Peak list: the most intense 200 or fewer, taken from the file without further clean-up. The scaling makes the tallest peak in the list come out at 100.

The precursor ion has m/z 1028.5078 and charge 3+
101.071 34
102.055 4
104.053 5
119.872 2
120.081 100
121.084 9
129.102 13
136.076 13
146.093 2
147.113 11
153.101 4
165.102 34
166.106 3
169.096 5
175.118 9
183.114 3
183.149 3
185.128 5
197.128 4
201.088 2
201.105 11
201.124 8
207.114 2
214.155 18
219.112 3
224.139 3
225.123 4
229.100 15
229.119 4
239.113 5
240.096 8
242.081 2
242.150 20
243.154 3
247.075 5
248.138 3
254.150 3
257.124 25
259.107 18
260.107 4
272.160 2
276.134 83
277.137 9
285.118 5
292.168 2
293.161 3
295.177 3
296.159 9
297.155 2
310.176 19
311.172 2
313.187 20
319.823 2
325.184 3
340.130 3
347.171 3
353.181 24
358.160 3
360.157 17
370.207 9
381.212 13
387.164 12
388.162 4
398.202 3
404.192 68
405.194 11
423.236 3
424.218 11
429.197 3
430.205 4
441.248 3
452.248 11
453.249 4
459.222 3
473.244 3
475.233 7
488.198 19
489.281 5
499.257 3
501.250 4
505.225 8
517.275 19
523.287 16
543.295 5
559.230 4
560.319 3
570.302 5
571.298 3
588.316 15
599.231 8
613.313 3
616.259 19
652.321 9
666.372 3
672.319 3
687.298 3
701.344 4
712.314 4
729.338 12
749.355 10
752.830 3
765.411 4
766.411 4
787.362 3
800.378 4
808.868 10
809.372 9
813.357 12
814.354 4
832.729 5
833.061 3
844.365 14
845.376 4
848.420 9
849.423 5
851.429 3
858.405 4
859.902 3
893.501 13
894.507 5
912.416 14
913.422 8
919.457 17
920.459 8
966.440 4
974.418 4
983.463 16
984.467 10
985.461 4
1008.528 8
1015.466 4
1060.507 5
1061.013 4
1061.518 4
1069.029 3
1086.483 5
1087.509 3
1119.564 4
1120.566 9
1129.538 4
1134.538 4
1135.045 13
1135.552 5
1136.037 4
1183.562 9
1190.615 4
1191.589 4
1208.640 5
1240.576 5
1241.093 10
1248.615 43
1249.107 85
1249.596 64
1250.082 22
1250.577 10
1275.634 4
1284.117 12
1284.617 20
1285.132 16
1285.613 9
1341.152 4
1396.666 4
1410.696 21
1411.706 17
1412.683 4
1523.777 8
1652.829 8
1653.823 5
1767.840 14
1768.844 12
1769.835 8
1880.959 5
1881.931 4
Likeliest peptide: FQQLAPMMQQIDEISDTVDKLEAAAYK
Confidence: 99%
Modifications: none | Chemical formula: C135H215N33O45S2 | Monoisotopic mass: 3082.4991 Da | Bond coverage: 21 of 26 | Observed mass: 3082.502 Da
Interpreted peaks: 101.07 immonium Q, 102.06 immonium E, 104.05 immonium M, 120.08 immonium F, 121.08 immonium F 13C, 129.10 y1-H2O, 136.08 immonium Y, 147.11 y1, 169.10 int AP, 183.11 int IS-H2O, 185.13 int LA, 201.09 int EA, 201.11 int PM-CO, 201.12 int IS, 214.16 int QL-CO, 229.10 int PM, 229.12 int ID, 242.15 int QL, 243.15 int QL 13C, 248.14 a2, 257.12 int QQ, 259.11 b2-NH3, 260.11 int MQ, 276.13 b2, 277.14 b2 13C, 310.18 y2, 313.19 int QLA, 358.16 int IDE, 370.21 int QQL, 381.21 y3, 387.16 b3-NH3, 388.16 int MQQ, 404.19 b3, 405.19 b3 13C, 452.25 y4, 453.25 y4 13C, 488.20 int PMMQ, 489.28 a4, 499.26 b4-H2O, 501.25 int MQQI, 517.28 b4, 523.29 y5, 560.32 a5, 570.30 b5-H2O, 588.32 b5, 616.26 int PMMQQ, 652.32 y6, 729.34 int PMMQQI, 765.41 y7, 766.41 y7 13C, 893.50 y8, 894.51 y8 13C, 1008.53 y9, 1060.51 y19-NH3++, 1061.01 y19-NH3++ 13C, 1061.52 y19-NH3++ 13C2, 1069.03 y19++, 1134.54 y20++, 1190.62 y11-H2O, 1208.64 y11, 1248.62 y22++, 1249.11 y22++ 13C, 1275.63 y23-NH3++, 1284.12 y23++, 1284.62 y23++ 13C, 1410.70 y13, 1411.71 y13 13C, 1523.78 y14, 1652.83 y15, 1653.82 y15 13C, 1767.84 y16, 1768.84 y16 13C, 1769.84 y16 13C2, 1880.96 y17

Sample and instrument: Sample: Drosophila melanogaster. Protease used: trypsin. Note that the data were acquired on Q Exactive with HCD fragmentation.